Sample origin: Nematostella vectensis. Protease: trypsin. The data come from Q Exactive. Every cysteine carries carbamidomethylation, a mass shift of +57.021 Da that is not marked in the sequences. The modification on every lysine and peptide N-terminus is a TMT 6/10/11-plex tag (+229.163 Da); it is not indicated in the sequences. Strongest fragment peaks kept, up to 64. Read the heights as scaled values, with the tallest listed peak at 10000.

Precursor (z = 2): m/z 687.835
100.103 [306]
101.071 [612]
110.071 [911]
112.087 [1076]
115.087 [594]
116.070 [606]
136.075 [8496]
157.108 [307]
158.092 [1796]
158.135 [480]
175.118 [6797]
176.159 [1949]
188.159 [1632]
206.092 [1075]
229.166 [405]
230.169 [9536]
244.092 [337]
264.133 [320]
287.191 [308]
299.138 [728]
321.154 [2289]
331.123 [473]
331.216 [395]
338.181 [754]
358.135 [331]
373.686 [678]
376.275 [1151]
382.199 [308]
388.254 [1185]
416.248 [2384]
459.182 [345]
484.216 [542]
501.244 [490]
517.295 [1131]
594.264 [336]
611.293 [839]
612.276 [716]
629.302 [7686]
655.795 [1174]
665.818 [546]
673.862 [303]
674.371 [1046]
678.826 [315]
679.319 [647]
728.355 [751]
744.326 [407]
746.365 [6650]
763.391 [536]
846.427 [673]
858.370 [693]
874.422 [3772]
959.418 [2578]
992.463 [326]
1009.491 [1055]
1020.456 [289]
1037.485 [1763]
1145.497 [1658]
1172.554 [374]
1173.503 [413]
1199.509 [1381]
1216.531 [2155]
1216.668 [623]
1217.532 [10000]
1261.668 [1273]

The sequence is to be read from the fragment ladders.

The precursor m/z of 687.835 at charge 2+ translates to a neutral mass of 1373.655 Da.

From a start of water plus a proton (19.018), the y ions read from the C-terminal end:
y1 175.118: +156.100 = R
y2 338.181: +163.063 = Y
y3 501.244: +163.063 = Y
y4 629.302: +128.058 = Q
y5 744.326: +115.024 = D
y6 858.370: +114.044 = N
y7 959.418: +101.048 = T
Remainder from the last y ion to MH+: 415.24 = W with the terminal +229.16

We read the b series from the N-terminus, starting from a proton (1.007):
b1 416.248: +415.241 = W with the terminal +229.16
b2 517.295: +101.047 = T
b4 746.365: +229.070 = a gap that may be D + N (this step gives no order)
b5 874.422: +128.057 = Q
b6 1037.485: +163.063 = Y
From the last b ion to the whole peptide (MH+, less water): 319.17 = a gap that may be R + Y (this step gives no order)

It matches WTNDQYYR, which is 1373.657 Da by calculation.

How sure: confident, 99%
Fragment assignments: 101.071 is imm(Q), 112.087 is imm(R-NH3), 136.075 is imm(Y), 157.108 is y1-H2O+, 158.092 is y1-NH3+, 175.118 is y1+, 230.169 is tag ion, 244.092 is internal DQ, 321.154 is y2-NH3+, 331.123 is internal TND, 338.181 is y2+, 358.135 is internal NDQ, 388.254 is a1+, 416.248 is b1+, 459.182 is internal TNDQ, 484.216 is y3-NH3+, 501.244 is y3+, 517.295 is b2+, 611.293 is y4-H2O+, 612.276 is y4-NH3+, 629.302 is y4+, 678.826 is parent-H2O++, 679.319 is parent-NH3++, 728.355 is b4-H2O+, 744.326 is y5+, 746.365 is b4+, 846.427 is a5+, 858.370 is y6+, 874.422 is b5+, 959.418 is y7+, 1009.491 is a6+, 1020.456 is b6-NH3+, 1037.485 is b6+